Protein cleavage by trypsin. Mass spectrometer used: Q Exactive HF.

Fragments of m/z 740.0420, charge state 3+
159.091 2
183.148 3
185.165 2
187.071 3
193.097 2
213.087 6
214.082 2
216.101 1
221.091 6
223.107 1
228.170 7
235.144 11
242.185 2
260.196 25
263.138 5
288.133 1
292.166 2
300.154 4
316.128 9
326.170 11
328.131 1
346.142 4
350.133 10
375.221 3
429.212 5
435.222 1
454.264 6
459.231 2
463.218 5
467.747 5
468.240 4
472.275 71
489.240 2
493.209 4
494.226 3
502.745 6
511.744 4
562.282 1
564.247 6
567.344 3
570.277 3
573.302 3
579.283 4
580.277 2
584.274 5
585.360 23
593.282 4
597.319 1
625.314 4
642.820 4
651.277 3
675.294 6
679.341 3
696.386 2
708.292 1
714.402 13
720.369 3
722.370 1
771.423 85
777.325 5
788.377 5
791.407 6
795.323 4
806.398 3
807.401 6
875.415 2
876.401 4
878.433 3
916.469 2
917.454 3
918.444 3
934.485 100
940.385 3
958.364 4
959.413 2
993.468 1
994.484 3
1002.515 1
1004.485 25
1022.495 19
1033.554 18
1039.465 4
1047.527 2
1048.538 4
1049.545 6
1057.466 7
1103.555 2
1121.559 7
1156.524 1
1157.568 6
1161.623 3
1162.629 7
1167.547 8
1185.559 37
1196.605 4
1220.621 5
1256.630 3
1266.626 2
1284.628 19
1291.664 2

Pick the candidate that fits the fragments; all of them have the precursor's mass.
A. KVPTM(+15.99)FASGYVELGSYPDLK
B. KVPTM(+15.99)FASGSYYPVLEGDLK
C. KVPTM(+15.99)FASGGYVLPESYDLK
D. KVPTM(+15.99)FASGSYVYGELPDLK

KVPTM(+15.99)FASGSYVYGELPDLK, candidate D.

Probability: 99%
Fragment annotation:
m/z 260.196: y2
m/z 375.221: y3
m/z 472.275: y4
m/z 585.360: y5
m/z 714.402: y6
m/z 771.423: y7
m/z 934.485: y8
m/z 467.747: y8++
m/z 1033.554: y9
m/z 1196.605: y10
m/z 228.170: b2
m/z 573.302: b5
m/z 720.369: b6
m/z 791.407: b7
m/z 878.433: b8
m/z 468.240: b9++
m/z 1022.495: b10
m/z 1185.559: b11
m/z 593.282: b11++
m/z 1284.628: b12
m/z 642.820: b12++
m/z 242.185: y2-H2O
m/z 454.264: y4-H2O
m/z 567.344: y5-H2O
m/z 696.386: y6-H2O
m/z 916.469: y8-H2O
m/z 917.454: b9-H2O
m/z 918.444: b9-NH3
m/z 459.231: b9-H2O++
m/z 1004.485: b10-H2O
m/z 502.745: b10-H2O++
m/z 1121.559: b11-CH4SO
m/z 1167.547: b11-H2O
m/z 584.274: b11-H2O++
m/z 1220.621: b12-CH4SO
m/z 1266.626: b12-H2O
m/z 1157.568: a11
m/z 1256.630: a12
m/z 187.071: internal-GE
m/z 193.097: internal-YG-CO
m/z 213.087: internal-PD
m/z 221.091: internal-YG
m/z 235.144: internal-YV-CO
m/z 263.138: internal-YV
m/z 300.154: internal-GEL
m/z 326.170: internal-LPD
m/z 328.131: internal-PTM(+15.99)-H2O
m/z 346.142: internal-PTM(+15.99)
m/z 350.133: internal-YGE
m/z 463.218: internal-YGEL
m/z 493.209: internal-PTM(+15.99)F
m/z 564.247: internal-PTM(+15.99)FA
m/z 651.277: internal-PTM(+15.99)FAS